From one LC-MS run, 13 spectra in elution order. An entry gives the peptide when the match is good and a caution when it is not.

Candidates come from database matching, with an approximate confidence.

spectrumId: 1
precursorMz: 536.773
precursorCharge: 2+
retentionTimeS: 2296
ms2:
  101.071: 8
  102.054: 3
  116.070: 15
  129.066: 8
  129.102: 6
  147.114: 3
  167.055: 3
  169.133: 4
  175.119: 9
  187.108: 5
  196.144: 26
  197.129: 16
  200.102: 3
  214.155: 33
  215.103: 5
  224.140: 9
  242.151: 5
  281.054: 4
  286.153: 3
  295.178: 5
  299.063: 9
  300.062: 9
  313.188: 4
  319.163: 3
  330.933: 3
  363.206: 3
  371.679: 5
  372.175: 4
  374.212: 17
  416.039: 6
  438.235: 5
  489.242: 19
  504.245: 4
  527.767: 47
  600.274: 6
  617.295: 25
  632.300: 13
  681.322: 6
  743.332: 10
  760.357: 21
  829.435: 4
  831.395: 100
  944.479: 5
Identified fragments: nothing assigned
ID: no peptide assigned

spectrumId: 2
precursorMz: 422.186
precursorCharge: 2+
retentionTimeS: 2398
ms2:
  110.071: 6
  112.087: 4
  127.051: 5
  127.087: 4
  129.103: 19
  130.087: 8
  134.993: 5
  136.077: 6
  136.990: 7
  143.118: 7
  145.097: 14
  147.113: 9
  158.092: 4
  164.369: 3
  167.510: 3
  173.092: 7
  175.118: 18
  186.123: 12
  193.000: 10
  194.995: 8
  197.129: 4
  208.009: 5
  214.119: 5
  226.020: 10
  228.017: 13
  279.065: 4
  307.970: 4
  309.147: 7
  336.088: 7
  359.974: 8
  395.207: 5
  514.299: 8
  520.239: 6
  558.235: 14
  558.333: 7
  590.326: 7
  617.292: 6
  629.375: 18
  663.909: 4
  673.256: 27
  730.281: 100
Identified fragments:
730.281,y6
673.256,y5
175.118,y1
558.235,y4
336.088,int. GDM(diox)
143.118,a2
136.077,Y immonium
395.207,y3
279.065,int. DM(diox)
158.092,y1-17
112.087,R-17 immonium
ID: LGDM(diox)YGR
Est. probability: 90%
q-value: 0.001
Order not shown by the fragments: Y5-G6

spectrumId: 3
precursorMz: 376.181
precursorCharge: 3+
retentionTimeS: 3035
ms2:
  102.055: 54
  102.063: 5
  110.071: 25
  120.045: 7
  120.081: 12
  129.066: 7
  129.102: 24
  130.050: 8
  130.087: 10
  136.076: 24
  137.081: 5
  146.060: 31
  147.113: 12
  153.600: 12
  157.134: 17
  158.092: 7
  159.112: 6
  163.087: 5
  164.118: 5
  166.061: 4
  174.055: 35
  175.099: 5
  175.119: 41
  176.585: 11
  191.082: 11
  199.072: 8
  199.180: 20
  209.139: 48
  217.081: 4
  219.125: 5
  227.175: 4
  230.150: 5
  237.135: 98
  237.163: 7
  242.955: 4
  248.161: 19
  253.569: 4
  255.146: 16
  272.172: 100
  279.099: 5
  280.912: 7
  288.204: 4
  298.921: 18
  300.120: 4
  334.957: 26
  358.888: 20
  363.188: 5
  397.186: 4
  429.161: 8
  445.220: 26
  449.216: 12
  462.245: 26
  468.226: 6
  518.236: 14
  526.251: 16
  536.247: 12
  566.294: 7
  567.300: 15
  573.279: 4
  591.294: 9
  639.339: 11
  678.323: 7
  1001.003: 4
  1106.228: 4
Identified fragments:
272.172,y2
237.135,b2
102.055,E immonium
209.139,a2
175.119,y1
445.220,y3-17
462.245,y3
110.071,H immonium
255.146,y2-17
518.236,b5-18
536.247,b5
449.216,b4
591.294,y4
429.161,int. PDSE
199.072,int. SE-18
678.323,y5
158.092,y1-17
219.125,b2-18
573.279,y4-18
300.120,int. PDS
217.081,int. SE
ID: HVPDSEW(kyn)PR
Est. probability: 90%
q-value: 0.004
Source protein: Cytochrome c oxidase subunit 13, mitochondrial (COX13, P32799)
Order not shown by the fragments: H1-V2, P3-D4

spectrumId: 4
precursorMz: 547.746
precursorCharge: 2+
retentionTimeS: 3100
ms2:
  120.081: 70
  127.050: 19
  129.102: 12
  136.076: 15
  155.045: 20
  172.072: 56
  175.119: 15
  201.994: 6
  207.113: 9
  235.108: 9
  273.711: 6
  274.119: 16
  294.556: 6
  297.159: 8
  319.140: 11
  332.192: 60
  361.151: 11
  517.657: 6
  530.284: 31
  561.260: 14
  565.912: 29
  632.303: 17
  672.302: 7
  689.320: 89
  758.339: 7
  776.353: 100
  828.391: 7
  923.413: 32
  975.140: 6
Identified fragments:
776.353,y7
689.320,y6
120.081,F immonium
172.072,b2
923.413,y8
155.045,b2-17
632.303,y5
175.119,y1
561.260,y4
319.140,b3
207.113,int. FS-28
235.108,int. FS
672.302,y6-17
758.339,y7-18
ID: GNFSGAND(me)E(me)R
Est. probability: 80%
Lower-ranked matches: GNFSGANDE(me)R(me) (10%)
Source protein: Mitochondrial inner membrane m-AAA protease component YTA12 (YTA12, P40341)

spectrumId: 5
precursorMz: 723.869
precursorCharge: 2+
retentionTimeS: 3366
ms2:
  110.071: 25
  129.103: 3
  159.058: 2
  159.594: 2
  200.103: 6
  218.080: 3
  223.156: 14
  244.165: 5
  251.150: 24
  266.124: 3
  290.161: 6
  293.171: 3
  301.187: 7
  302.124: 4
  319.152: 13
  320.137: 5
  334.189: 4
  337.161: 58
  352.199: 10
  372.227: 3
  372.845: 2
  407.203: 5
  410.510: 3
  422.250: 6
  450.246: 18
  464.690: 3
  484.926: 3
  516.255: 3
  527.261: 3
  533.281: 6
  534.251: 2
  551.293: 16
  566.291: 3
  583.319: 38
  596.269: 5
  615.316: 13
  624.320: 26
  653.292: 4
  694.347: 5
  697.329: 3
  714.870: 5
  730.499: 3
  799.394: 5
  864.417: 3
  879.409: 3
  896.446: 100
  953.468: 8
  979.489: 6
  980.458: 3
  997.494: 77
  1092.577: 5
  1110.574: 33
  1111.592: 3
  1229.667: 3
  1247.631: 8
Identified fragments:
896.446,y9
997.494,y10
337.161,b3
583.319,y6
1110.574,y11
624.320,y12^2+
110.071,H immonium
251.150,int. HL
450.246,b4
551.293,b5
223.156,int. HL-28
319.152,b3-18
615.316,y12-18^2+
352.199,int. HLT
1247.631,y12
301.187,y3
422.250,a4
979.489,y10-18
533.281,b5-18
200.103,b2
714.870,precursor-18^2+
320.137,b3-17
694.347,y7-18
244.165,y2
799.394,y8
1092.577,y11-18
596.269,int. PSEPNA
334.189,int. HLT-18
129.103,y1-18
372.227,y4
864.417,b8
266.124,int. QH
566.291,y6-17
ID: AQHLTPSEPNAGPK
Est. probability: 99%
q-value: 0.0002
Source protein: Succinate/fumarate mitochondrial transporter (SFC1, P33303)
Order not shown by the fragments: A1-Q2, S7-E8, P9-N10, P13-K14

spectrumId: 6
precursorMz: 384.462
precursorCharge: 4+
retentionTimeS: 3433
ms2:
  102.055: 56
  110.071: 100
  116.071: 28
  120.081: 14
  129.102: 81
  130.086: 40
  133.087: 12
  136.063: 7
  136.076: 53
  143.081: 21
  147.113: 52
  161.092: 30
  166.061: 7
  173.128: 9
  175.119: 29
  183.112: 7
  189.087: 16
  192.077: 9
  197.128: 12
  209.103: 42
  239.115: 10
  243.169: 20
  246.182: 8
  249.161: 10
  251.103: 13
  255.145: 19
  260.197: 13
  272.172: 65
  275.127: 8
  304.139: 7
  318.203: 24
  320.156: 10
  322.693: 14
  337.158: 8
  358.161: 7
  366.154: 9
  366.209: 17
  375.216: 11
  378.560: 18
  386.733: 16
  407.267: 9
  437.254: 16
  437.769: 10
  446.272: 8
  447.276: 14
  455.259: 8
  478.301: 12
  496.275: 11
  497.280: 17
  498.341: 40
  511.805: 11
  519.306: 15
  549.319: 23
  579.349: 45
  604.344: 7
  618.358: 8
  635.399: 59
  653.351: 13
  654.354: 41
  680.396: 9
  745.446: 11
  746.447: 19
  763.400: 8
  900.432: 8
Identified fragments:
110.071,H immonium
272.172,y2
635.399,y5
209.103,b2
498.341,y4
175.119,y1
318.203,y5^2+
549.319,y9^2+
255.145,y2-17
386.733,y6^2+
437.254,y7^2+
337.158,b3
900.432,b8
275.127,b5^2+
ID: AHQTE(-h2o)LTHHLLPR
Est. probability: 65%
Lower-ranked matches: AHQT(-h2o)ELTHHLLPR (15%); AHQTELT(-h2o)HHLLPR (5%)
Source protein: Cytochrome b-c1 complex subunit 7, mitochondrial (QCR7, P00128)

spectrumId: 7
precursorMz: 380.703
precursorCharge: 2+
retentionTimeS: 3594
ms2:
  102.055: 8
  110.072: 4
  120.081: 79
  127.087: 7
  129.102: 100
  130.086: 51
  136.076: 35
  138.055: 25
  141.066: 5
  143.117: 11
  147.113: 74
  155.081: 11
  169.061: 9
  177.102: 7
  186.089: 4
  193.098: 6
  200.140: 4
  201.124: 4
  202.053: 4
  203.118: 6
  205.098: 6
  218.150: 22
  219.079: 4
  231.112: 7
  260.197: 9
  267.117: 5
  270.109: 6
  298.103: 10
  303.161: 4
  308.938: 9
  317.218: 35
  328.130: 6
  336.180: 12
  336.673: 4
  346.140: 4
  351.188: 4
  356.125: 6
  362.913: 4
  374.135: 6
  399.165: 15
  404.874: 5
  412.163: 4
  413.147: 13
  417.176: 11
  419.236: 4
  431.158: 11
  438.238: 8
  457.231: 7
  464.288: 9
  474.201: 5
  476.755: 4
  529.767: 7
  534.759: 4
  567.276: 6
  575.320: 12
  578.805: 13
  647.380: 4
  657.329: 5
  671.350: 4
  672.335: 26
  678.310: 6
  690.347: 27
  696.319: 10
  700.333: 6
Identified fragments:
129.102,y1-18
120.081,F immonium
147.113,y1
130.086,y1-17
317.218,y3
672.335,y6-17
575.320,y5
336.180,y6-18^2+
464.288,y4
169.061,b2-17
260.197,y2
186.089,b2
336.673,y6-17^2+
671.350,y6-18
ID: ANE(-h2o)FGIK
Est. probability: 90%
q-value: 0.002
Source protein: Prohibitin-1 (PHB1, P40961)
Order not shown by the fragments: A1-N2

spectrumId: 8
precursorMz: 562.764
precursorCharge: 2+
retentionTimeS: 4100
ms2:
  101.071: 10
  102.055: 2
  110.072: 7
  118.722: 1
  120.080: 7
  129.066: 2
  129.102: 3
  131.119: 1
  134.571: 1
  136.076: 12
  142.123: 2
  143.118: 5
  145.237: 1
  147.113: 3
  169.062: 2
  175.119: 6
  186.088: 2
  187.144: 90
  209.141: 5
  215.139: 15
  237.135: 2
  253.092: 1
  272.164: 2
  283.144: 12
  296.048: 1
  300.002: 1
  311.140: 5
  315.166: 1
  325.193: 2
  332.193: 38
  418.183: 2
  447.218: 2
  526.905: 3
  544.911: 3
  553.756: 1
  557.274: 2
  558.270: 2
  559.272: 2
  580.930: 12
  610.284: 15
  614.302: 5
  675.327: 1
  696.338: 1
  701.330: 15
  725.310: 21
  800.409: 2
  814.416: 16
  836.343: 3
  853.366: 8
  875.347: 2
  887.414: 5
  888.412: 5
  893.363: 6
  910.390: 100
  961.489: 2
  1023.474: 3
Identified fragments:
910.390,y7
187.144,a2
332.193,y2
725.310,y5
610.284,y4
215.139,b2
136.076,Y immonium
101.071,Q immonium
853.366,y6
893.363,y7-17
1023.474,y8
836.343,y6-17
447.218,y3
186.088,int. GQ
418.183,y6-18^2+
315.166,y2-17
553.756,precursor-18^2+
ID: TLGQDYDE(me)R(me)
Est. probability: 65%
Lower-ranked matches: TLGQDYD(me)E(me)R (20%)
Source protein: Prohibitin-2 (PHB2, P50085)

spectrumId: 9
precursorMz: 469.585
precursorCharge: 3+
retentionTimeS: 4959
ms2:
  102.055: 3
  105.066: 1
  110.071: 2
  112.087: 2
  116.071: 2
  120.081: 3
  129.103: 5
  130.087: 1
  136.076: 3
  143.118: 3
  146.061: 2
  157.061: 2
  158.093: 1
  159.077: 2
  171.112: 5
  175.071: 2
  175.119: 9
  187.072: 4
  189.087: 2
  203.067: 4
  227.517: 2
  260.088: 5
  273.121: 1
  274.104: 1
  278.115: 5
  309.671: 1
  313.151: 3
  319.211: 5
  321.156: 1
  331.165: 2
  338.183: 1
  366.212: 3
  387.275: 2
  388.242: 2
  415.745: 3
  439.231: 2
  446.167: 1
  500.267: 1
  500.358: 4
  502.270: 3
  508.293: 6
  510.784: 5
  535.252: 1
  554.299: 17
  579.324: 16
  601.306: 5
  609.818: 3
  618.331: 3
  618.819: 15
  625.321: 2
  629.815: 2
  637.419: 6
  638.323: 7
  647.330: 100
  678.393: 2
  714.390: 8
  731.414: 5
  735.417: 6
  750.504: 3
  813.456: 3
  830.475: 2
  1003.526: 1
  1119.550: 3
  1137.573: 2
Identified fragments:
647.330,y11^2+
554.299,y9^2+
618.819,y10^2+
175.119,y1
714.390,y6-17
638.323,y11-18^2+
731.414,y6
171.112,b2
510.784,y8^2+
278.115,int. SW(kyn)
601.306,y5-17
187.072,int. GE
618.331,y5
502.270,y8-17^2+
143.118,a2
813.456,y7-17
102.055,E immonium
415.745,y7^2+
609.818,y10-18^2+
366.212,y6^2+
388.242,y3
830.475,y7
159.077,int. GE-28
112.087,R-17 immonium
1003.526,y8-17
274.104,int. GES
309.671,y5^2+
158.093,y1-17
ID: IGESW(kyn)VITEGRR
Est. probability: 90%
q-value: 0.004
Source protein: Cytochrome c oxidase subunit 26, mitochondrial (COX26, Q2V2P9)
Order not shown by the fragments: T8-E9, G10-R11

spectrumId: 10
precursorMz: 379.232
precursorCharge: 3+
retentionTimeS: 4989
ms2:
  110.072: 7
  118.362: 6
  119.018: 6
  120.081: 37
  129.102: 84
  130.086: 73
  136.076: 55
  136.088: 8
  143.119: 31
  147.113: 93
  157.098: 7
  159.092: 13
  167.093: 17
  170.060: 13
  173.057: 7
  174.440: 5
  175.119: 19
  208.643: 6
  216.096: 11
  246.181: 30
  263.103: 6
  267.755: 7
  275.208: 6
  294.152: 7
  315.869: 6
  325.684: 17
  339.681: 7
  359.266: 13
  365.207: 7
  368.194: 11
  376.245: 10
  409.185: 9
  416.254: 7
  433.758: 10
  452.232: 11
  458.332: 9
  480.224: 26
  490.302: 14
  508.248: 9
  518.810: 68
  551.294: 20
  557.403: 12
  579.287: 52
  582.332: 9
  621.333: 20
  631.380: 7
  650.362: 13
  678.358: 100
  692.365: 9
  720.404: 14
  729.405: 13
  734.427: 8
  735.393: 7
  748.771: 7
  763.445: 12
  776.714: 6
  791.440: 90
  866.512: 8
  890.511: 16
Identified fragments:
678.358,b6
147.113,y1
129.102,a2
130.086,y1-17
518.810,y9^2+
579.287,b5
246.181,y2
480.224,int. GLDH(cam)
551.294,a5
890.511,b8
490.302,y8^2+
359.266,y3
650.362,a6
557.403,y5
376.245,y6^2+
433.758,y7^2+
458.332,y4
409.185,int. DH(cam)V
508.248,int. DH(cam)VV
866.512,y7
157.098,b2
339.681,b6^2+
110.072,H immonium
ID: VGLDH(cam)VVLVK
Est. probability: 75%
Lower-ranked matches: other (25%)

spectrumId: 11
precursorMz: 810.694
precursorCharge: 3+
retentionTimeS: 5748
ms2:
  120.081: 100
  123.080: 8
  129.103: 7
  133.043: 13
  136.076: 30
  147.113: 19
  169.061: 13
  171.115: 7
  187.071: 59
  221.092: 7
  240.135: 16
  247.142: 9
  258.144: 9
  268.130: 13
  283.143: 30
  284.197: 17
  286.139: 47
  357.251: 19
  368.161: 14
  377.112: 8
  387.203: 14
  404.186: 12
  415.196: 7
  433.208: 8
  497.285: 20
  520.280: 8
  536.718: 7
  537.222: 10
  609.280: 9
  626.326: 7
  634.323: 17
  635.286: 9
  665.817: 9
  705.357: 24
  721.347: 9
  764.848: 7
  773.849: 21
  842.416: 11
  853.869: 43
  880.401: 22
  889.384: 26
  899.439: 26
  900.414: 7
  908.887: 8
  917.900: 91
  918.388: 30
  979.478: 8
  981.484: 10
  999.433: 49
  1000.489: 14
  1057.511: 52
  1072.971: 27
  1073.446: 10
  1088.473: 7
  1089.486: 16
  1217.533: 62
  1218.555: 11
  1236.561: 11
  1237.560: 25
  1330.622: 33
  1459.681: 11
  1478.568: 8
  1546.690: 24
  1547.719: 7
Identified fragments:
120.081,F immonium
917.900,y17^2+
1217.533,y11
187.071,b2
1057.511,y10
999.433,y18^2+
286.139,b3
853.869,y15^2+
1330.622,y12
136.076,Y immonium
1072.971,y19^2+
889.384,y16^2+
899.439,y8
705.357,y6
1546.690,y14
773.849,y14^2+
357.251,y3
147.113,y1
634.323,y5
1000.489,y9
368.161,int. FYG
133.043,C(cam) immonium
268.130,b3-18
169.061,b2-18
1459.681,y13
842.416,y7
665.817,y12^2+
247.142,int. VF
258.144,a3
609.280,y11^2+
635.286,b6-18
433.208,b4
520.280,y4
908.887,y17-18^2+
377.112,int. C(cam)SE
129.103,y1-18
221.092,int. YG
764.848,y14-18^2+
415.196,b4-18
ID: EGVFYGAC(cam)SELC(cam)GTGHANM(diox)PIK
Est. probability: 90%
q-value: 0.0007
Source protein: Cytochrome c oxidase subunit 2 (COX2, P00410)
Order not shown by the fragments: E1-G2, P20-I21

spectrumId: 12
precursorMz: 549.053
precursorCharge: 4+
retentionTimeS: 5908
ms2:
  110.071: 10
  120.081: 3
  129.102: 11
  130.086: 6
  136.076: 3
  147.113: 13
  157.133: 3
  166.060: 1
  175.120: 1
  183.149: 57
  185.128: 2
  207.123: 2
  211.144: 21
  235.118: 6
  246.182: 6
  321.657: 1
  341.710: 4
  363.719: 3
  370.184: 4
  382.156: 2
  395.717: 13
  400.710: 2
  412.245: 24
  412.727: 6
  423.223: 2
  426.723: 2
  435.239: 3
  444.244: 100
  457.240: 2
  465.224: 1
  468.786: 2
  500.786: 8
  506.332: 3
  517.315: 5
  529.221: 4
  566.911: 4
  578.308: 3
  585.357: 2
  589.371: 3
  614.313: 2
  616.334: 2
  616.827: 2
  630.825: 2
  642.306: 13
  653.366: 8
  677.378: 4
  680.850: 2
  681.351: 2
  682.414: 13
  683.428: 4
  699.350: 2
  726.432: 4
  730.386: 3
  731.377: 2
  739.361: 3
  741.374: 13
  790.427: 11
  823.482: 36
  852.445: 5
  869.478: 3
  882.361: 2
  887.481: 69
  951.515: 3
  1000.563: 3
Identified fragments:
682.414,y6
147.113,y1
129.102,b2^2+
110.071,H immonium
130.086,y1-17
341.710,y6^2+
578.308,b9-18^2+
136.076,Y immonium
699.350,b11^2+
585.357,y5
630.825,b10^2+
ID: KKDHM(ox)YLQLSHLPPEVLK via the M+1 peak
Est. probability: 55%
Lower-ranked matches: other (45%)

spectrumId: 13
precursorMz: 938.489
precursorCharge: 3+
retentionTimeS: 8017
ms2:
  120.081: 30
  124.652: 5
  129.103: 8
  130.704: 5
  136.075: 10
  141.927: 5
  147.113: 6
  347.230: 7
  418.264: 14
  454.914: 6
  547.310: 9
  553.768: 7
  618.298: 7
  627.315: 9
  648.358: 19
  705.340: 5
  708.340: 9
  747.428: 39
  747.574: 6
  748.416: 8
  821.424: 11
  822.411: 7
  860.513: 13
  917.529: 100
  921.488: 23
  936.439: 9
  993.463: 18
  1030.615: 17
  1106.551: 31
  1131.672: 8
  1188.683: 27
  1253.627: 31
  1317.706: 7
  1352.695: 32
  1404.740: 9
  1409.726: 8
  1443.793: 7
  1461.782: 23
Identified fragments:
917.529,y9
747.428,y7
1352.695,b13
1253.627,b12
1106.551,b11
120.081,F immonium
1188.683,y12
1461.782,y15
648.358,y6
993.463,b10
1030.615,y10
418.264,y4
860.513,y8
821.424,b8
136.075,Y immonium
936.439,b9
1404.740,y14
627.315,b12^2+
547.310,y5
708.340,b7
1409.726,b14
1131.672,y11
129.103,y1-18
1443.793,y15-18
553.768,b11^2+
1317.706,y13
347.230,y3
618.298,b12-18^2+
147.113,y1
ID: KSSAGYNLN(deam)GLFVGSEGTLGIVTEATVK
Est. probability: 95%
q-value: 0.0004
Source protein: D-lactate dehydrogenase [cytochrome] 1, mitochondrial (DLD1, P32891)
Order not shown by the fragments: K1-N7, T26-V27

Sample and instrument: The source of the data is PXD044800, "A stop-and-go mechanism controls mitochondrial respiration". Organism of origin: Saccharomyces cerevisiae. Mitochondria solubilised in digitonin for blue-native PAGE slices, or in Laemmli buffer for SDS-PAGE sections; in-gel tryptic digestion; nano-LC C18 reversed phase; Orbitrap Exploris 480, positive mode, data-dependent HCD MS/MS, label-free. Sample details: material: mitochondria. Digestion: trypsin. Data were collected on Orbitrap Exploris 480.